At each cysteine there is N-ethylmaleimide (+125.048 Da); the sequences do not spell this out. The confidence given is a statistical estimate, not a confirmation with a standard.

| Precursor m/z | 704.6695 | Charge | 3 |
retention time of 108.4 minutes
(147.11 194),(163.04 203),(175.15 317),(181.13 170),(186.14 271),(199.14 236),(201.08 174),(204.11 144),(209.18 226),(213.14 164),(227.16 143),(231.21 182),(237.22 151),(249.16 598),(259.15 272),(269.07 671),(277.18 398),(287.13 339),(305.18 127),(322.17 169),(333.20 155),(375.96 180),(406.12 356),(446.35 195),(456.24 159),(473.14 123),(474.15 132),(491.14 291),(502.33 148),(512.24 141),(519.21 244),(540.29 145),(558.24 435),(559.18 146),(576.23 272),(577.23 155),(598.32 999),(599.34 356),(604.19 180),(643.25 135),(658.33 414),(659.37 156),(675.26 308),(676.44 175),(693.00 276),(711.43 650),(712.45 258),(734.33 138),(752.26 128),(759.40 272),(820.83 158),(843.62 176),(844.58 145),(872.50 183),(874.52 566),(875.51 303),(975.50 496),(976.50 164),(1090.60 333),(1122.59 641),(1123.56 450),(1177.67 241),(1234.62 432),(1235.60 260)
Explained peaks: 175.15 [y1 +R] | 322.17 [y2 +F] | 598.32 [y4 +YI] | 711.43 [y5 +I] | 874.52 [y6 +Y] | 975.50 [y7 +T] | 1090.60 [y8 +D] | 1177.67 [y9 +S] | 1234.62 [y10 +G] | 277.18 [b2 +[Acetyl]-SF] | 406.12 [b3 +E] | 305.18 [y2-NH3] | 259.15 [b2-H2O] | 576.23 [b5-H2O] | 249.16 [a2] | 599.34 [y4 isotope] | 712.45 [y5 isotope] | 875.51 [y6 isotope] | 976.50 [y7 isotope] | 1235.60 [y10 isotope]
ID: [Acetyl]-SFESTVGQGSDTYIYIFR
Confidence in the match: fairly high
Next best: none close
Modified residues: acetylation on the N-terminus
Theoretical neutral mass: 2110.9848 Da
Precursor mass error: +0.9 ppm
Intensity explained: 43%
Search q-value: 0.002
Protein match: Cation-dependent mannose-6-phosphate receptor (M6PR, P20645)
Measured neutral mass: 2110.987 Da
Order not fixed by the main ion series: S1-F2, S4-Q8, Y15-I16

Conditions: The study's record names Homo sapiens and Mus musculus. Conditions of this sample: extract: in-gel tryptic digest. For digestion, trypsin was used. Acquisition details: instrument Orbitrap Fusion Lumos, fragmentation HCD. Fragment m/z values are accurate only to about 0.5.